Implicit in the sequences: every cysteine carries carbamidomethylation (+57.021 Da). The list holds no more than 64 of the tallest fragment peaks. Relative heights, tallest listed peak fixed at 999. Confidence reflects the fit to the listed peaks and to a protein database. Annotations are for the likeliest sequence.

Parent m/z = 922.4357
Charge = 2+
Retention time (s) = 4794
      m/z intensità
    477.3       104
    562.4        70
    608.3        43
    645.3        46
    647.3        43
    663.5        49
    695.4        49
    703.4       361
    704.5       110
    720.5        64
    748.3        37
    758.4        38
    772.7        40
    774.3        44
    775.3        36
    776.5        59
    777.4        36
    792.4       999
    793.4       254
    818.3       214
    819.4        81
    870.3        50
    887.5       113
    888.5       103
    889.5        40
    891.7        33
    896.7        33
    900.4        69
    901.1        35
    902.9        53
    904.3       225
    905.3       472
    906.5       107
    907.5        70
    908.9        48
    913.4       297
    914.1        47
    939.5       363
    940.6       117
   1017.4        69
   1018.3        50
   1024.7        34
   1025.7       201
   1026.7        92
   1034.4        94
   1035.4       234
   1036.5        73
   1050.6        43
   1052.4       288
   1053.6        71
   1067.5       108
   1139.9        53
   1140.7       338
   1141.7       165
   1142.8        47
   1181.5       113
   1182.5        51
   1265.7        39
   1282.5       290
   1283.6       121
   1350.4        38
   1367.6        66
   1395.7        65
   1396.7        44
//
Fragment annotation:
ion	m/z
y7	792.4
b8	905.3
y8	939.5
precursor-H2O 2+	913.4
y11	1282.5
b9	1052.4
y7 isotope	793.4
b9-NH3	1035.4
y11 isotope	1283.6
y8 isotope	940.6
b8-H2O	887.5
y10	1181.5
y9	1067.5
b8 isotope	906.5
y4	477.3
b9-H2O	1034.4
b9-NH3 isotope	1036.5
b9 isotope	1053.6
b5	562.4
b12	1367.6
y12	1395.7
y10 isotope	1182.5
b6	663.5
y6	695.4
b6-H2O	645.3
y7-H2O	774.3
y12 isotope	1396.7
y9-NH3	1050.6
y5	608.3
y11-NH3	1265.7
Candidate peptides:
1. FSDVITNQFPSMTNSR (confidence 99%)
Modified residues: none; Explained intensity: 62%; Bond coverage: 9 of 15; Protein match: Zinc finger protein MSN2 (MSN2, P33748); Species: Saccharomyces cerevisiae; Neutral mass: 1842.857 Da

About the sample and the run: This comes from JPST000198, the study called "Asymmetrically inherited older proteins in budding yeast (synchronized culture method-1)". Taxon: Saccharomyces cerevisiae. Sample conditions: material: daughter cells; treatment: alpha-factor synchronization; time: one cell cycle after G1 release; fraction: fraction 10. Digestion of the proteins employed trypsin. Analysis was carried out on LTQ Orbitrap. MS2 resolution: low (0.5 m/z tolerance).